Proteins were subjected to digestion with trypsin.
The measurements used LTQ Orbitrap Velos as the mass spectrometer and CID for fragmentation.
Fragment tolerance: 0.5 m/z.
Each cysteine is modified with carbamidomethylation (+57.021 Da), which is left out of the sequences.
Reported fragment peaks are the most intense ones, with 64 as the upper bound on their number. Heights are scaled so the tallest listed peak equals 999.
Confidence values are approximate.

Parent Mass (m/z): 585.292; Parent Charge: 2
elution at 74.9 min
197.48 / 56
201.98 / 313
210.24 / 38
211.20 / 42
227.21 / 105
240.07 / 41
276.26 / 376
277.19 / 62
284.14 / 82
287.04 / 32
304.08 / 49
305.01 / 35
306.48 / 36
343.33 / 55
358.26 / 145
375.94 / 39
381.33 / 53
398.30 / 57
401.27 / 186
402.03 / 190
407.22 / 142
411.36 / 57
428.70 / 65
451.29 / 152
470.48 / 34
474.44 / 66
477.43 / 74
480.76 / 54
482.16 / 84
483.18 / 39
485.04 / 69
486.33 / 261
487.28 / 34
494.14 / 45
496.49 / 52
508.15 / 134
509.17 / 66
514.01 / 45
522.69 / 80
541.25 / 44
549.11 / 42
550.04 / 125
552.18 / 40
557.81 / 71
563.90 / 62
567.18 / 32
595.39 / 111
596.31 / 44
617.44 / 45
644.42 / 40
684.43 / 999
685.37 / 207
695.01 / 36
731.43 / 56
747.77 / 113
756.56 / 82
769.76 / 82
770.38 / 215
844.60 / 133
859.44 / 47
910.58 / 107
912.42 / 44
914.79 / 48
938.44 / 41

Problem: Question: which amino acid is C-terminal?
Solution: Arginine (R).

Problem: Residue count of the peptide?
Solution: It has 9 residues.

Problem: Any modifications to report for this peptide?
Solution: Yes (cyclisation to pyroglutamate on the N-terminus).

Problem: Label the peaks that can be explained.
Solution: 211.20 = b2+ | 358.26 = b3+ | 401.27 = y3+ | 486.33 = b4+ | 487.28 = b4+ M+1 | 684.43 = y5+ | 685.37 = y5+ M+1

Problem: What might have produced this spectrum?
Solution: (-17.03)-QVFQPWPER
How sure: 85%

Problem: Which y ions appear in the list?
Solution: y3 and y5.

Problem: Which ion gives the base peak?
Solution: mz=684.43; ion=y5+; description=the last 5 residues (PWPER), charge 1+

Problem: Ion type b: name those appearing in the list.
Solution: b2, b3 and b4.

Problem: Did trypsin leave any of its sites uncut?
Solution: There are none.